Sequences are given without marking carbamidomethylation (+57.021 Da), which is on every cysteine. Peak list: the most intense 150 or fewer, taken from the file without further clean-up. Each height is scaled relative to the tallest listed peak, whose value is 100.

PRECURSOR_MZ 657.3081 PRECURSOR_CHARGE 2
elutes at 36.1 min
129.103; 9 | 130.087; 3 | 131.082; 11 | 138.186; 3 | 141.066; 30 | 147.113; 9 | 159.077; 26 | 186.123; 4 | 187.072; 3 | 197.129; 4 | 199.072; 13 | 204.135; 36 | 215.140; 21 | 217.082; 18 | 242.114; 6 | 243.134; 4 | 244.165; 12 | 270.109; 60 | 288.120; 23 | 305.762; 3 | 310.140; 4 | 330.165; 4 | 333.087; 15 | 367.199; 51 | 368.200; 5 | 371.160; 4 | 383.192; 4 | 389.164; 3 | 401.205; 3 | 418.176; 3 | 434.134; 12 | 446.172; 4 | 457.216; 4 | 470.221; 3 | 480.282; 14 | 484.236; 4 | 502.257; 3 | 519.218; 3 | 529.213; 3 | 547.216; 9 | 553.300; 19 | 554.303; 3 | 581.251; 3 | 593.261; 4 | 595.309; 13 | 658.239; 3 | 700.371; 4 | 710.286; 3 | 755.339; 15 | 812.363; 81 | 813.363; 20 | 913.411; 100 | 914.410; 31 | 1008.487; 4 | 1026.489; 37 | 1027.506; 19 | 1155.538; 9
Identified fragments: y1 147.113, y2 204.135, y3 367.199, y4 480.282, y5 595.309, y6 755.339, y7 812.363, y8 913.411, y9 1026.489, y10 1155.538, b2 159.077, b3 288.120, b4 401.205, b5 502.257, y1-H2O 129.103, y1-NH3 130.087, y2-H2O 186.123, y9-H2O 1008.487, b2-H2O 141.066, b3-H2O 270.109, b4-H2O 383.192, b5-H2O 484.236, a2 131.082, internal-LT-H2O 197.129, internal-SE-H2O 199.072, internal-LT 215.140, internal-SE 217.082, internal-EL 243.134, internal-SEL 330.165, internal-GCD 333.087, internal-TGCD 434.134, internal-GCDI 446.172, y3 13C 368.200, y7 13C 813.363, y8 13C 914.410
Best hit: ASELTGCDIYGK
Probability: 0.99
Mods: only the fixed ones
Chemical formula: C55H88N14O21S
Monoisotopic mass: 1312.5969 Da
Protein's organism: Brucella abortus
Measured neutral mass: 1312.602 Da
Order not fixed by the main ion series: A1-S2

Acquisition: Sample from Brucella abortus. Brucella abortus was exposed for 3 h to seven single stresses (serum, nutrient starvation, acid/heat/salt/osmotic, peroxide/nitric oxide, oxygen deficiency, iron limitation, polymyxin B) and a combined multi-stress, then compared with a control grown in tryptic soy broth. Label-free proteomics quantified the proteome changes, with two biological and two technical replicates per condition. Recorded for this sample: strain: 104-M; material: cells. Protein cleavage by trypsin. Acquired on Q Exactive.